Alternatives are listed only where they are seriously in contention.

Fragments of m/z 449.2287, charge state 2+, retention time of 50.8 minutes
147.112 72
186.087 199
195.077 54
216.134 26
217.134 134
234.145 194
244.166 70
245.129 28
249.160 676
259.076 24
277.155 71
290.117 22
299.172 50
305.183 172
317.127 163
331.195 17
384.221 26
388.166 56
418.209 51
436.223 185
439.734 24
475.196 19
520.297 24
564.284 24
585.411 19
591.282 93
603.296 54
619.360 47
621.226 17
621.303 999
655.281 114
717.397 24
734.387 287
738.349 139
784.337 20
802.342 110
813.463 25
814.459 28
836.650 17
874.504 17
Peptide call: YLGQMASK - almost certain
Calculated mass: 896.4426 Da
Mass error: +0.3 ppm
Backbone bonds with an ion: 7 of 7
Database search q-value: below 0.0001
Measured neutral mass: 896.443 Da
Peak identities:
m/z 147.11: y1
m/z 186.09: internal-GQ
m/z 216.13: y2-H2O
m/z 234.15: y2
m/z 249.16: a2
m/z 277.16: b2
m/z 290.12: internal-MAS
m/z 299.17: internal-LGQ
m/z 305.18: y3
m/z 317.13: internal-GQM
m/z 388.17: internal-GQMA
m/z 418.21: y4-H2O
m/z 436.22: y4
m/z 564.28: y5
m/z 603.30: y6-H2O
m/z 621.30: y6
m/z 734.39: y7

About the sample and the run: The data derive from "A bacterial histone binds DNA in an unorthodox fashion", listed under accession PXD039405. Conditions of this sample: organism: Bdellovibrio bacteriovorus; material: cells; extract: whole cell extract; method: Q Exactive, HCD, 120 min gradient. Digestion was done with trypsin. Peptides were fragmented with HCD.